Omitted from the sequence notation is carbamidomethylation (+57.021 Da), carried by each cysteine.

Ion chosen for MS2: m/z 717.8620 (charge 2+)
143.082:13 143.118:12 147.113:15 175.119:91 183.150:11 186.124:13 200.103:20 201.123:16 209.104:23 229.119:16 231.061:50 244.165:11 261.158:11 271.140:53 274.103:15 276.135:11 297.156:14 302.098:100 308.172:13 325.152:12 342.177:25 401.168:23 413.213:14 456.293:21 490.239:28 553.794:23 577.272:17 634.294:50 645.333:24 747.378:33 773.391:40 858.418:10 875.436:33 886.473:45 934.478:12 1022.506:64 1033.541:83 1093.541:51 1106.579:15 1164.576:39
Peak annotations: 143.082 (b2), 175.119 (y1), 200.103 (int(AQ)), 271.140 (b3), 276.135 (int(FQ)), 325.152 (b4-NH3), 342.177 (b4), 413.213 (b5), 490.239 (y3), 577.272 (y4), 634.294 (y5), 747.378 (y6), 858.418 (y7-NH3), 875.436 (y7), 1022.506 (y8), 1093.541 (y9), 1164.576 (y10)
Top hit: AAQAAFQLGSPW(+31.99)R
Estimated confidence: 90%
PTMs: dioxidation on W12 | Intensity explained: 48% | Bond coverage: 10 of 12 | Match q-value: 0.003 | Organism: Rattus norvegicus

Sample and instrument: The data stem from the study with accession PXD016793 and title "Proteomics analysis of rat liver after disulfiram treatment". Sample source (organism): Rattus norvegicus. The peptides come from proteins digested with trypsin. The instrument was Q Exactive, and the fragmentation method was HCD.